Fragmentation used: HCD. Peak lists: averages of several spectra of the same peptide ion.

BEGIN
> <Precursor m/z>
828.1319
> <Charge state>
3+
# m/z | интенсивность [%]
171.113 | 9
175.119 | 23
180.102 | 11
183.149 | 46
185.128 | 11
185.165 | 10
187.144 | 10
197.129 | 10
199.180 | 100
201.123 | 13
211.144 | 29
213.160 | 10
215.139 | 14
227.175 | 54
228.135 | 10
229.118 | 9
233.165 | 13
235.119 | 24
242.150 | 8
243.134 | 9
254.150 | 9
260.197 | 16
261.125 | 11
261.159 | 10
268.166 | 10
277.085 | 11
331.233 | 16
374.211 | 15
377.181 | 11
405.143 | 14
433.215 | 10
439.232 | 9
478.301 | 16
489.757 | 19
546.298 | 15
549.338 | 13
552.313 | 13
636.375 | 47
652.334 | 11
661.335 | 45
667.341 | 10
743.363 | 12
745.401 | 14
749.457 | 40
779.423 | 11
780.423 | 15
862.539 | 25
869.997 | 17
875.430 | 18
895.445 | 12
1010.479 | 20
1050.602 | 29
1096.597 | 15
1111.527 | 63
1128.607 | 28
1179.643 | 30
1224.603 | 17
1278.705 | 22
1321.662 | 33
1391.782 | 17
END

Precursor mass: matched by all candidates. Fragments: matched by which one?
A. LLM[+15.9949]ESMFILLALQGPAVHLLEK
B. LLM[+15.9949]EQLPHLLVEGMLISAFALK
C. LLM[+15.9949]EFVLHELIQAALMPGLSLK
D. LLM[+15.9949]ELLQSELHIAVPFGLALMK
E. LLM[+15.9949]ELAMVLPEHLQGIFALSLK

Best fit: B

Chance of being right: 0.99
Peak annotations: y2 (260.197) | y3 (331.233) | y4 (478.301) | y5 (549.338) | y6 (636.375) | y7 (749.457) | y8 (862.539) | y10 (1050.602) | y11 (1179.643) | y12 (1278.705) | y13 (1391.782) | y16++ (869.997) | y20++ (1128.607) | b2 (227.175) | b3 (374.211) | b8++ (489.757) | b9++ (546.298) | b13++ (745.401) | y20-CH4SO++ (1096.597) | a2 (199.180) | LP-CO internal (183.149) | AL internal (185.128) | LV-CO internal (185.165) | IS internal (201.123) | LP internal (211.144) | LV internal (213.160) | VE internal (229.118) | PH internal (235.119) | QL internal (242.150) | LM[+15.9949] internal (261.125) | M[+15.9949]E internal (277.085) | SAFA internal (377.181) | M[+15.9949]EQ internal (405.143)